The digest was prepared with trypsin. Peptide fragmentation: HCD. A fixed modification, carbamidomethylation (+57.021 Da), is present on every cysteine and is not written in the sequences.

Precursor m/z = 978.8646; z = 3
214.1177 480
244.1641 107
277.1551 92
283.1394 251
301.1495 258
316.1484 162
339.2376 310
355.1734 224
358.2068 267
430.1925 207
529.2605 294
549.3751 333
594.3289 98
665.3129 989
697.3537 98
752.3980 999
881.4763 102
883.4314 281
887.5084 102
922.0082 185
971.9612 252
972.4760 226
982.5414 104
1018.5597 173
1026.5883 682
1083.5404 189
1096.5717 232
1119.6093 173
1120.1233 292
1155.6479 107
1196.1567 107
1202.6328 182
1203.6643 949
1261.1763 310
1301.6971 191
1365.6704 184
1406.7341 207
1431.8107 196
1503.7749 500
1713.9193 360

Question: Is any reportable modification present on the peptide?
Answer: None.

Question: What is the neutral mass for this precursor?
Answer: It is 2933.572 Da, since (m/z − 1.00728) × 3 gives that value.

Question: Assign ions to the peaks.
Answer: b2 (214.1177) | y2 (244.1641) | b3-H2O (283.1394) | b3 (301.1495) | int. SLD (316.1484) | int. PIK (339.2376) | int. PAW (355.1734) | y3 (358.2068) | int. NSLD (430.1925) | b5 (529.2605) | int. PIKPL (549.3751) | y5 (594.3289) | b7 (697.3537) | y14++ (752.3980) | y8 (881.4763) | b8 (883.4314) | y9 (982.5414) | b19-H2O++ (1018.5597) | y19++ (1026.5883) | y10 (1096.5717) | y20++ (1119.6093) | y22++ (1203.6643) | y23++ (1261.1763) | b12-NH3 (1301.6971) | y13 (1406.7341) | b13 (1431.8107) | y14 (1503.7749) | y16 (1713.9193)

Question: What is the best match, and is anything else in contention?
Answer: VNSLDPAWPIKPLPPNVNTSSIHVNPK, 0.99

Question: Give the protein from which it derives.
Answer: Pre-mRNA cleavage complex 2 protein Pcf11 (PCF11, O94913), residues 138 to 164.

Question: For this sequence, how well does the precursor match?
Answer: By calculation the m/z is 978.8661, which means an error of -1.5 ppm.

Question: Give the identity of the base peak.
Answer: Peak m/z 752.3980 -> y14++: the last 14 residues (PPNVNTSSIHVNPK), charge 2+.

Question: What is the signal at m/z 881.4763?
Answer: m/z 881.4763 is labelled y8, which refers to the last 8 residues (SSIHVNPK), charge 1+.